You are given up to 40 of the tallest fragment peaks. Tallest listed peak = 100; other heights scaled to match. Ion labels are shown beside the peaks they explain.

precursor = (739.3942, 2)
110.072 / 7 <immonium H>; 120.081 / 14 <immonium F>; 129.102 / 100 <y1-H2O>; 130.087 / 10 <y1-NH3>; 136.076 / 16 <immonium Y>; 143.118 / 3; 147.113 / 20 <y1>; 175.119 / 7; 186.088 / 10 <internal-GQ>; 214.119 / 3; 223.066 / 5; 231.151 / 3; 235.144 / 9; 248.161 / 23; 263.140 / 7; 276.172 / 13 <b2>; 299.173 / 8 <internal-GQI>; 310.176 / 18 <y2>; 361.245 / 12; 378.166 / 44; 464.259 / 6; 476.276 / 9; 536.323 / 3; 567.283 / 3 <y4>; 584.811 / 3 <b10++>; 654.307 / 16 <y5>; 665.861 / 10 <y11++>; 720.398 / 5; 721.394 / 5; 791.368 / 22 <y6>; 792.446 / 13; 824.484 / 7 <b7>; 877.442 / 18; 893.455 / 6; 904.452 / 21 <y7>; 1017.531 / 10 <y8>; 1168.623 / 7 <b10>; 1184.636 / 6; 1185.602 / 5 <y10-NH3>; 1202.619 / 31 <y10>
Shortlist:
1. FKGQILHSQEYK (confidence 99%)
Theoretical neutral mass: 1476.7725 Da; Protein's organism: Homo sapiens; Neutral mass: 1476.774 Da

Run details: Species of origin: Homo sapiens. Conditions of this sample: material: liver tissue; method: LC-MS/MS, Q Exactive HF. Cleavage enzyme: trypsin. Precursors were fragmented using HCD.